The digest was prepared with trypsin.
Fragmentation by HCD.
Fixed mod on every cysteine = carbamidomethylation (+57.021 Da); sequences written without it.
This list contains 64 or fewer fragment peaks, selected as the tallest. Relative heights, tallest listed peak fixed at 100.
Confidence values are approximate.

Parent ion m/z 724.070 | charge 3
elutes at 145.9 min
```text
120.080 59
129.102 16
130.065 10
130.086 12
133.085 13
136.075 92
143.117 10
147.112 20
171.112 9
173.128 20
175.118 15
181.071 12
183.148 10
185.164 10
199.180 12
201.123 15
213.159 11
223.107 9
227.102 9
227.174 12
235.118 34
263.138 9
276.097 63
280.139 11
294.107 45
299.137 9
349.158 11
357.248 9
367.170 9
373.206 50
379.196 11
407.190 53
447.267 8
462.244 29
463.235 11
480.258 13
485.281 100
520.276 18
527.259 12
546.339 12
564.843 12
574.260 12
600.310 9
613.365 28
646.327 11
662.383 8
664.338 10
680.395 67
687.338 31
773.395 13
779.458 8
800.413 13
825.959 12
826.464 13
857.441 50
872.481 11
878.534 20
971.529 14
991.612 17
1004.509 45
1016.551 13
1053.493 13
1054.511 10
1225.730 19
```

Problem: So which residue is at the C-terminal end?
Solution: Lysine, i.e. K.

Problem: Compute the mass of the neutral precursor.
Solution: Applying (m/z − 1.00728) × 3 yields 2169.188 Da.

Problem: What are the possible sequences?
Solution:
1) [+43.0058]-SYLLVYYPHIVVPPLPEK [high, 99%]

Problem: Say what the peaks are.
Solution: 147.112: y1, 373.206: y3, 680.395: y6, 779.458: y7, 878.534: y8, 991.612: y9, 564.843: y10 2+, 1225.730: y11, 613.365: y11 2+, 825.959: y14 2+, 294.107: b2, 407.190: b3, 520.276: b4, 129.102: y1-H2O, 130.086: y1-NH3, 662.383: y6-H2O, 276.097: b2-H2O, 379.196: a3, 185.164: internal LV-CO, 199.180: internal LL-CO, 213.159: internal LV, 227.102: internal PE, 227.174: internal LL, 235.118: internal PH, 263.138: internal VY, 447.267: internal PHIV, 546.339: internal PHIVV, 136.075: imm. Y, 826.464: y14 2+ iso1

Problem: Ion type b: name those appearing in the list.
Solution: b2, b3 and b4.

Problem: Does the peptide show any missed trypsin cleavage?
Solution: No missed cleavages.